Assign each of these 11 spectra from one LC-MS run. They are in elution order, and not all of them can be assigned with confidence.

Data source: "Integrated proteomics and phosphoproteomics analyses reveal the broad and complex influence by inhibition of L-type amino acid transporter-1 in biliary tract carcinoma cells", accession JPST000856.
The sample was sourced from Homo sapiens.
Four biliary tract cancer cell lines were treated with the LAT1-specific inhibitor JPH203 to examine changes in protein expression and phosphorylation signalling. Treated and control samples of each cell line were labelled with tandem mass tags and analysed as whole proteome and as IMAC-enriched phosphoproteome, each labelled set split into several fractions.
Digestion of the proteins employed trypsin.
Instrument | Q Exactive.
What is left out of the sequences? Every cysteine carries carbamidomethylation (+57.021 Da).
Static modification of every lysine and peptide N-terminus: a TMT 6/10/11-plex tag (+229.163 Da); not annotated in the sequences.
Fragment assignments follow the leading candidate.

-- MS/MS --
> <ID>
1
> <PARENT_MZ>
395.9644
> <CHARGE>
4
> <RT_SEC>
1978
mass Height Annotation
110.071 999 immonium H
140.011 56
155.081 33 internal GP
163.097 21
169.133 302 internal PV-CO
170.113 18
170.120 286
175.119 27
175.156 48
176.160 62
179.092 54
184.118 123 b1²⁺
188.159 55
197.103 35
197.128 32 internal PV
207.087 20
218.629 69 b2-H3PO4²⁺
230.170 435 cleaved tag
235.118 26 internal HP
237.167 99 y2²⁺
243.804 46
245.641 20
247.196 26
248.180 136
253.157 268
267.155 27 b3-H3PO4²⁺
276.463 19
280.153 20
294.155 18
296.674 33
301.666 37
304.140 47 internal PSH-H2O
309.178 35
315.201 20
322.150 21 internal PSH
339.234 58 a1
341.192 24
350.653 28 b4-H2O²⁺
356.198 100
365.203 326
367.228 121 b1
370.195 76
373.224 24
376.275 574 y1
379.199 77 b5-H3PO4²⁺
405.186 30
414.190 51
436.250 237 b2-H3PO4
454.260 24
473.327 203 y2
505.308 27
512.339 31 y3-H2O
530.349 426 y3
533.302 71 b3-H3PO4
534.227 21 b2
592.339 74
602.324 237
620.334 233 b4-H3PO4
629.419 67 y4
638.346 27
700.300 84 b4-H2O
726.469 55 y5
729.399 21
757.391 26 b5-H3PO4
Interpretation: HS(+79.97)PSHPVGPK - 0.99
Modified residues: phosphorylation on S2 | Elemental formula: C62[13C]8H112N17[15N]2O20P | Protein: Trinucleotide repeat-containing gene 6B protein (TNRC6B, Q9UPQ9)

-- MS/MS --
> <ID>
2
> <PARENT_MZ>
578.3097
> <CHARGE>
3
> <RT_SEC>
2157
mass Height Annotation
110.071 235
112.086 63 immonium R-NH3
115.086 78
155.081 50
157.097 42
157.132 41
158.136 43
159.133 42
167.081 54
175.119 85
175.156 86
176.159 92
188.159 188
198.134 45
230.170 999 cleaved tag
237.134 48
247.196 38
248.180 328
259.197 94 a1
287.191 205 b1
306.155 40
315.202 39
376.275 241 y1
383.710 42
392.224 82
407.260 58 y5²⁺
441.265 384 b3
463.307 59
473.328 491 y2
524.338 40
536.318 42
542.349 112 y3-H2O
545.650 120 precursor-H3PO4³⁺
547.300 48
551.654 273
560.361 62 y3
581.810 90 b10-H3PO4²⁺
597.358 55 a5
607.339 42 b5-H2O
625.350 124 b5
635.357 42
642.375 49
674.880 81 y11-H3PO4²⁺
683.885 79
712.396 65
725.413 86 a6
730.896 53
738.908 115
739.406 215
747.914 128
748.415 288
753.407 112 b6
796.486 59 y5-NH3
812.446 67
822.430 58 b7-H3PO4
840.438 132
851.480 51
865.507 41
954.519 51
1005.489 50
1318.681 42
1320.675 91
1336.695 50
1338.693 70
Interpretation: GPGPSQS(+79.97)PRSPK - 0.90; else GPGPSQSPRS(+79.97)PK - 0.10
Modified residues: phosphorylation on S7 | Elemental formula: C66[13C]8H124N19[15N]2O24P | Protein: Calmodulin-regulated spectrin-associated protein 3 (CAMSAP3, Q9P1Y5) | Termini: one end was not made by the enzyme

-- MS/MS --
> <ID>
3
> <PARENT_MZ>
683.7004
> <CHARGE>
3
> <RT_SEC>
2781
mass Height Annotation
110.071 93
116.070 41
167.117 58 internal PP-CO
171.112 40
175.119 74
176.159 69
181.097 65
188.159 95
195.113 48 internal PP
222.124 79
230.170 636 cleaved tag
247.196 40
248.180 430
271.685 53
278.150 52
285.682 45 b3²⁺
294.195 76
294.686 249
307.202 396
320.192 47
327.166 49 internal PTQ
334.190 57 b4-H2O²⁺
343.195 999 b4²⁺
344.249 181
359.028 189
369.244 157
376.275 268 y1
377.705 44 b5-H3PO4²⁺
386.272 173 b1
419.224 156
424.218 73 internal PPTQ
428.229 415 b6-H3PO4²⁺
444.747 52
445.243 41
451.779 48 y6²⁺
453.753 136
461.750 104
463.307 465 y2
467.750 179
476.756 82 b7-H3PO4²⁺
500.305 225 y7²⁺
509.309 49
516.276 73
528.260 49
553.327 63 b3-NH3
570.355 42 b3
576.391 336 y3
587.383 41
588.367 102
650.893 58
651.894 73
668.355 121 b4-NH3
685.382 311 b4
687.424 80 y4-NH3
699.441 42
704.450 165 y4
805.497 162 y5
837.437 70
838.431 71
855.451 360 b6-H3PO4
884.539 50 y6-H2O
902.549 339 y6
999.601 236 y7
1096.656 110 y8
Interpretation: RPSN(+0.98)S(+79.97)TPPPTQLSK - 0.90
Modified residues: deamidation on N4 and phosphorylation on S5 | Elemental formula: C80[13C]8H148N21[15N]2O30P | Protein: Serine/threonine-protein phosphatase 2A 56 kDa regulatory subunit delta isoform (PPP2R5D, Q14738)

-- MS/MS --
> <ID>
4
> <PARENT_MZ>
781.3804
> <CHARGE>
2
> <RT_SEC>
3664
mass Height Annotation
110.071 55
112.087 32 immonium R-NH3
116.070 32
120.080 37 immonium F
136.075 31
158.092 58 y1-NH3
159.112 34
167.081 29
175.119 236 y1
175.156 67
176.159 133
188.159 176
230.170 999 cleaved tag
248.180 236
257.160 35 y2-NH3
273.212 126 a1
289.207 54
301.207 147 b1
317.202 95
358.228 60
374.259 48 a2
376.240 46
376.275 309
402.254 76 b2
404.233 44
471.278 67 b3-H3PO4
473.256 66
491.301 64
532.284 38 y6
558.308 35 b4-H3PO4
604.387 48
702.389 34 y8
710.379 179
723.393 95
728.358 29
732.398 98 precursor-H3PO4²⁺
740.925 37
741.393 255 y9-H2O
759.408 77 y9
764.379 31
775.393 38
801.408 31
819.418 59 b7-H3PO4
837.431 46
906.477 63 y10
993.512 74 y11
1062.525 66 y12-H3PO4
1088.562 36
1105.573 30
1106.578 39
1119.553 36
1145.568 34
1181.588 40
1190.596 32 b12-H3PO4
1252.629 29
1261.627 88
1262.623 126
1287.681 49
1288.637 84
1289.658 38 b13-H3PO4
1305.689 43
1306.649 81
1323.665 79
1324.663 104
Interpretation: ATS(+79.97)SFGGLGGGSVR - 0.98
Modified residues: phosphorylation on S3 | Elemental formula: C60[13C]4H106N18[15N]O24P | Protein: Keratin, type I cytoskeletal 19 (KRT19, P08727) | Termini: one end was not made by the enzyme

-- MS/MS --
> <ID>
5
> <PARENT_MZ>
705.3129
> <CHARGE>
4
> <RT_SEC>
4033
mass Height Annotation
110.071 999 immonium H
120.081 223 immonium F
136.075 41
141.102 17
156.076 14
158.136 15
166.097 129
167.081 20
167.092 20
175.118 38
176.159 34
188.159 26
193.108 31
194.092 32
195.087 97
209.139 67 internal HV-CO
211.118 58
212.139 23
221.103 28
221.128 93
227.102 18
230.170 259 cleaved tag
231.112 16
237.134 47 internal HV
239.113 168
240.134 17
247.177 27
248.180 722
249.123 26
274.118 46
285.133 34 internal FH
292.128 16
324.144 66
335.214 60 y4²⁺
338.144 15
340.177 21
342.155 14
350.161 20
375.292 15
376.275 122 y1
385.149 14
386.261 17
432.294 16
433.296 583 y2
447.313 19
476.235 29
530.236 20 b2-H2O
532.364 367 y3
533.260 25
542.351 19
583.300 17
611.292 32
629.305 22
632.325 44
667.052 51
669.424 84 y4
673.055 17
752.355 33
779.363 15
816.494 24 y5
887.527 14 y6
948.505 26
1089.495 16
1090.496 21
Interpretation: HT(+79.97)FS(+79.97)GVAS(+79.97)VESSSGEAFHVGK - 0.05; else HTFS(+79.97)GVAS(+79.97)VES(+79.97)SSGEAFHVGK - 0.05; else HTFSGVAS(+79.97)VES(+79.97)S(+79.97)SGEAFHVGK - 0.05; else HT(+79.97)FS(+79.97)GVASVES(+79.97)SSGEAFHVGK - 0.05; else none of these - 0.80

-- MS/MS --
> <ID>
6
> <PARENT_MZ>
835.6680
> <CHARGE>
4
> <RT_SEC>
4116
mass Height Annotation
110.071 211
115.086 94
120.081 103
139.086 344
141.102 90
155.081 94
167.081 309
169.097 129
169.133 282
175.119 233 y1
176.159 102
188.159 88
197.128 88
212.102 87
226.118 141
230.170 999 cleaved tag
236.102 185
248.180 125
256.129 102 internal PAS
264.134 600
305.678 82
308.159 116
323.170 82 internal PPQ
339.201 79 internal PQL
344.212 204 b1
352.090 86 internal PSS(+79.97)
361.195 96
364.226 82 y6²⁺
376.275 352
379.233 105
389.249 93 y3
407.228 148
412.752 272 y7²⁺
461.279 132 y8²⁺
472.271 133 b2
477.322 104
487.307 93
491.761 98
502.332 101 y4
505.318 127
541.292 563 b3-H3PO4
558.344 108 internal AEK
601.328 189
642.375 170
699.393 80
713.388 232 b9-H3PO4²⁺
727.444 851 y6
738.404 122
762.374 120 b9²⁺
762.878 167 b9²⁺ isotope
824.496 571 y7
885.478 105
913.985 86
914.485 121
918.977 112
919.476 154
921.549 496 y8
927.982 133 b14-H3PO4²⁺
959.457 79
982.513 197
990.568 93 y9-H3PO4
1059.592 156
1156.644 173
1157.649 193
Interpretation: NQS(+79.97)PTEAEKPASSSLPSS(+79.97)PPPQLLTR picked at isotope +2 - 0.80; else NQS(+79.97)PTEAEKPASSSLPS(+79.97)SPPPQLLTR picked at isotope +2 - 0.05; else none of these - 0.15
Protein: Nuclear pore complex protein Nup88 (NUP88, Q99567)

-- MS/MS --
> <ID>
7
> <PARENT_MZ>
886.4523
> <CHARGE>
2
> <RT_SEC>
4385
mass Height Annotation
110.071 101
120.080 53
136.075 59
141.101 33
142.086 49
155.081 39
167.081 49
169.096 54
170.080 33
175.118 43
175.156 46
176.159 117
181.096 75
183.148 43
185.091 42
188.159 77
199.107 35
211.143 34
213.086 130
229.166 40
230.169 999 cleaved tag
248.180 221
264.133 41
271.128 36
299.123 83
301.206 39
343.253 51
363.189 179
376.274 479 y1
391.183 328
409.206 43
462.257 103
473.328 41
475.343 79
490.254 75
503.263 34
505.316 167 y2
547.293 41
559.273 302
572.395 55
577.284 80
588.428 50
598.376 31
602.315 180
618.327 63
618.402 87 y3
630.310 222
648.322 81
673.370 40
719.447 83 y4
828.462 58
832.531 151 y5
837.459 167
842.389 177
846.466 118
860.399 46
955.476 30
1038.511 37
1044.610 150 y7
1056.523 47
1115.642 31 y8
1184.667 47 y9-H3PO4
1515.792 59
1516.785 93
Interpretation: CVS(+79.97)APDLTIEK picked at isotope +1 - 0.99
Modified residues: phosphorylation on S3 | Elemental formula: C68[13C]8H130N15[15N]2O26PS | Protein: E3 ubiquitin-protein ligase RNF169 (RNF169, Q8NCN4)

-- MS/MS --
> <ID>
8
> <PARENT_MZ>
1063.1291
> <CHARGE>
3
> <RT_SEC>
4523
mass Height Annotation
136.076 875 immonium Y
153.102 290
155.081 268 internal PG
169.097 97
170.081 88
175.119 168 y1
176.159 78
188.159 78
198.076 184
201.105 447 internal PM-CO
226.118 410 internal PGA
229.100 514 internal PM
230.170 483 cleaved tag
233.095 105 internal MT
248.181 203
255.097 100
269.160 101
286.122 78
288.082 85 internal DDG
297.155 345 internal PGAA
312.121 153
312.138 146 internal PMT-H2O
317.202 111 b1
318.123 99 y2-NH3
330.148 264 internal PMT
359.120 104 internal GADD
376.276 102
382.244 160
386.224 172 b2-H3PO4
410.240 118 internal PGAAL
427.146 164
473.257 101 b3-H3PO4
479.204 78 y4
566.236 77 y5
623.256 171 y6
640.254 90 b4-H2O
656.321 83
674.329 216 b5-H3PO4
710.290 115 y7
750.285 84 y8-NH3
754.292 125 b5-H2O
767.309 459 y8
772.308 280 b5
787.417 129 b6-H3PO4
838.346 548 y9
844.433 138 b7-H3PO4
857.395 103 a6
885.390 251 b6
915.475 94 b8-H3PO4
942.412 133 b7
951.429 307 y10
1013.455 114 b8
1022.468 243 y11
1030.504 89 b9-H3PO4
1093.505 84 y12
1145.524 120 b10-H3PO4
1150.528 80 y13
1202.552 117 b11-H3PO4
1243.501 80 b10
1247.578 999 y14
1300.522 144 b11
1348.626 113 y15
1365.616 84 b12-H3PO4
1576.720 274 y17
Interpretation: SS(+79.97)SSNLGADDGYM(+15.99)PMTPGAALAGSGSGSCR picked at isotope +1 - 0.70; else SSS(+79.97)SNLGADDGYM(+15.99)PMTPGAALAGSGSGSCR picked at isotope +1 - 0.15; else SS(+79.97)SSNLGADDGYMPM(+15.99)TPGAALAGSGSGSCR picked at isotope +1 - 0.05
Protein: Insulin receptor substrate 2 (IRS2, Q9Y4H2)

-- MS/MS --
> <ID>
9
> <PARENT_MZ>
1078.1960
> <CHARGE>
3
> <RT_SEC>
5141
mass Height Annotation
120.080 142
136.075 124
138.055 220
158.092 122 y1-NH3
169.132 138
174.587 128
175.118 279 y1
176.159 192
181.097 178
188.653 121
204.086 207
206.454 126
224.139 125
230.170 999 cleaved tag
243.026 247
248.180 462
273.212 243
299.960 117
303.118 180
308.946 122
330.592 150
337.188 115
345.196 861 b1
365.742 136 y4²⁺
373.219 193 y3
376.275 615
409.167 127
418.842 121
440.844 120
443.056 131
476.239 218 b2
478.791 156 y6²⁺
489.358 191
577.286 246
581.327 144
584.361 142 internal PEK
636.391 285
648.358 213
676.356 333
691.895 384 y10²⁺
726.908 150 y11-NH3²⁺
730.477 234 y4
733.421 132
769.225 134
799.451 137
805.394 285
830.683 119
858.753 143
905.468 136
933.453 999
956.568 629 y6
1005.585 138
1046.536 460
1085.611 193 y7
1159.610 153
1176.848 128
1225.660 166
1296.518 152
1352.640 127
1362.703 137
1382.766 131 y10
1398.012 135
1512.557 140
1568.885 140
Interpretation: N(+0.98)MT(+79.97)VEQLLT(+79.97)GSPTSPTVEPEKPTR picked at isotope +1 - 0.55; else none of these - 0.45

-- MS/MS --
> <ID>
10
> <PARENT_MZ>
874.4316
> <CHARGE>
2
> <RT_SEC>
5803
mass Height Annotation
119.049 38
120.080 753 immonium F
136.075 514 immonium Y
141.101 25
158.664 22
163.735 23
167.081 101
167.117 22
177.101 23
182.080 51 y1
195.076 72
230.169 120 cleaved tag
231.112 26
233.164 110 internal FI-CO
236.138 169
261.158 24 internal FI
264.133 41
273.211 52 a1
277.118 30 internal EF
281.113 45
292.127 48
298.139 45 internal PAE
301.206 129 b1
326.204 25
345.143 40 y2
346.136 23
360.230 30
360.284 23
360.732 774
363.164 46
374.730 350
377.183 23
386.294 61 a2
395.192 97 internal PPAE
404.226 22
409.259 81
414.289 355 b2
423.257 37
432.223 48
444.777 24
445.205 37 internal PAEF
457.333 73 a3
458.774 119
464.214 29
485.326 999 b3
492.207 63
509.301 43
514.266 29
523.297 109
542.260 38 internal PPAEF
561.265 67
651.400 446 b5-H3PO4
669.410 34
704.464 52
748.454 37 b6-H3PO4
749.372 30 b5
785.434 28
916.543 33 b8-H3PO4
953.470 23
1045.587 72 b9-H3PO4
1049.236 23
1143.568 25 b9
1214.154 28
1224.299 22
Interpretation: ALAPS(+79.97)PPAEFIYY - 0.99
Modified residues: phosphorylation on S5 | Elemental formula: C79[13C]4H120N14[15N]O24P | Protein: Methyl-CpG-binding domain protein 1 (MBD1, Q9UIS9) | Termini: one end was not made by the enzyme

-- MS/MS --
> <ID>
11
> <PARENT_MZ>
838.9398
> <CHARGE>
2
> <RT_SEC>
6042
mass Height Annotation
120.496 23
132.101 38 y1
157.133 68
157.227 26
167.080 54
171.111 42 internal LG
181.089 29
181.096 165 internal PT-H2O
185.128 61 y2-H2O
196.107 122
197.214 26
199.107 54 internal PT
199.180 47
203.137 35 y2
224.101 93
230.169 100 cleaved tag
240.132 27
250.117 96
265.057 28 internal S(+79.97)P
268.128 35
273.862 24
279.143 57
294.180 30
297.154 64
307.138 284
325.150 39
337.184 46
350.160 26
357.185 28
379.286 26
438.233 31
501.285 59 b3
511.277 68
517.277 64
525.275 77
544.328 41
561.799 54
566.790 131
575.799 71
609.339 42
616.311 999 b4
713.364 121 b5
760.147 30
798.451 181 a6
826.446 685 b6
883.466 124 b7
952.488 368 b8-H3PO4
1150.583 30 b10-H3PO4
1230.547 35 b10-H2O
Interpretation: PSSDPLGS(+79.97)PTLLAL - 0.99
Modified residues: phosphorylation on S8 | Elemental formula: C69[13C]4H123N15[15N]O26P | Protein: Fos-related antigen 1 (FOSL1, P15407) | Termini: one end was not made by the enzyme